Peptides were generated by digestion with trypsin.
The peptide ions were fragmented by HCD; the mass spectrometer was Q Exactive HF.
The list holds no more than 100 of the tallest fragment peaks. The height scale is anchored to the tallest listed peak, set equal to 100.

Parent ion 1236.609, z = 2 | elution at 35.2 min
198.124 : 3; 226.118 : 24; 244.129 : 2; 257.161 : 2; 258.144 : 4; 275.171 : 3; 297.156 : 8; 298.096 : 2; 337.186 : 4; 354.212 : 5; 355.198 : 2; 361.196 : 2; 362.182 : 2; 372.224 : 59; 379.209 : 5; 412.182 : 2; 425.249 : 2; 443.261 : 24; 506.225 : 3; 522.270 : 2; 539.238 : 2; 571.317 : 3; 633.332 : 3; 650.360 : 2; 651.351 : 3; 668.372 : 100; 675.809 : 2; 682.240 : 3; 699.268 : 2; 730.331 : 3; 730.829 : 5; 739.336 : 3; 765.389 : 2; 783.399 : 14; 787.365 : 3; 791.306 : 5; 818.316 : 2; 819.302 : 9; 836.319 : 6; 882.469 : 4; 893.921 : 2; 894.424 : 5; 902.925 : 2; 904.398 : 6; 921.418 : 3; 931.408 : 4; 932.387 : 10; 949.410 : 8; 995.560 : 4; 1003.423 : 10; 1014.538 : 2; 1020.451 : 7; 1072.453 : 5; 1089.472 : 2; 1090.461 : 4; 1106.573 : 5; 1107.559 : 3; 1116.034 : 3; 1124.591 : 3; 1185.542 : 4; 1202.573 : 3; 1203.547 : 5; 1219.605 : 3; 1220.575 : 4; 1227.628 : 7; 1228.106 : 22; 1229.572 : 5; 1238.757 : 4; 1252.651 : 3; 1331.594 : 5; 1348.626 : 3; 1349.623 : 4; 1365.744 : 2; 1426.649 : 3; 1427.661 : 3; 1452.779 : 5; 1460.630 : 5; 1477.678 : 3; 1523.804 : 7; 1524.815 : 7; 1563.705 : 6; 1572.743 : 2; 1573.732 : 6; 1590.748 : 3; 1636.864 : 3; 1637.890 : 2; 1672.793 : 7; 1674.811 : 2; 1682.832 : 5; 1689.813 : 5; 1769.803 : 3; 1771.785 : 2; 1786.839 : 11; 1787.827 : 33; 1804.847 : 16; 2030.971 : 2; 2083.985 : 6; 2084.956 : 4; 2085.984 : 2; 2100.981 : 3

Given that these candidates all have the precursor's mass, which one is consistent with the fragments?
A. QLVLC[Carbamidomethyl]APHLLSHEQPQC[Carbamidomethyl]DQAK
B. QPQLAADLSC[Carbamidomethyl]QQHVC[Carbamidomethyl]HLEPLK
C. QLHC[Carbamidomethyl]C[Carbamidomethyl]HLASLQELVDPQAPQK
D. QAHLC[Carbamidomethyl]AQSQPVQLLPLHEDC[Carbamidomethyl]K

C, QLHC[Carbamidomethyl]C[Carbamidomethyl]HLASLQELVDPQAPQK. Matched b and y ions per candidate: 3 for A, 3 for B, 29 for C and 4 for D.

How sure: 0.99
Peak assignments: 668.372 (y6+), 372.224 (y3+), 1787.827 (b15-NH3+), 443.261 (y4+), 226.118 (int. PQ), 1228.106 (precursor-NH3++), 1804.847 (b15+), 783.399 (y7+), 1786.839 (b15-H2O+), 1003.423 (b8-NH3+), 932.387 (b7-NH3+), 819.302 (b6-NH3+), 297.156 (int. PQA), 949.410 (b7+), 1672.793 (b14-NH3+), 1020.451 (b8+), 1524.815 (y14+ isotope), 1523.804 (y14+), 836.319 (b6+), 2083.985 (b18-NH3+), 1573.732 (b13-NH3+), 354.212 (y3-H2O+), 1460.630 (b12-NH3+), 1106.573 (y10-H2O+), 379.209 (b3+), 730.829 (b12-NH3++), 1689.813 (b14+), 1331.594 (b11-NH3+), 1203.547 (b10-NH3+), 894.424 (b15-NH3++), 1452.779 (y13+), 1090.461 (b9-NH3+), 1220.575 (b10+), 882.469 (y8+), 995.560 (y9+), 1349.623 (b11+ isotope), 258.144 (y2-NH3+), 931.408 (b7-H2O+), 1124.591 (y10+), 739.336 (b12++), 1590.748 (b13+), 682.240 (b5-NH3+), 275.171 (y2+), 651.351 (y6-NH3+), 1252.651 (y11+), 1116.034 (y19++), 921.418 (a7+), 1477.678 (b12+), 1107.559 (y10-NH3+), 787.365 (b13-NH3++), 2100.981 (b18+), 198.124 (int. PQ-CO), 1348.626 (b11+), 730.331 (b12-H2O++), 571.317 (y5+), 818.316 (b6-H2O+), 902.925 (b15++), 539.238 (b4+), 362.182 (b3-NH3+), 1572.743 (b13-H2O+), 361.196 (b3-H2O+), 257.161 (y2-H2O+), 412.182 (int. DPQA), 522.270 (int. PQAPQ), 1365.744 (y12+), 425.249 (y4-H2O+), 355.198 (y3-NH3+), 1089.472 (b9-H2O+), 298.096 (int. HC[Carbamidomethyl]), 893.921 (b15-H2O++), 699.268 (b5+), 765.389 (y7-H2O+)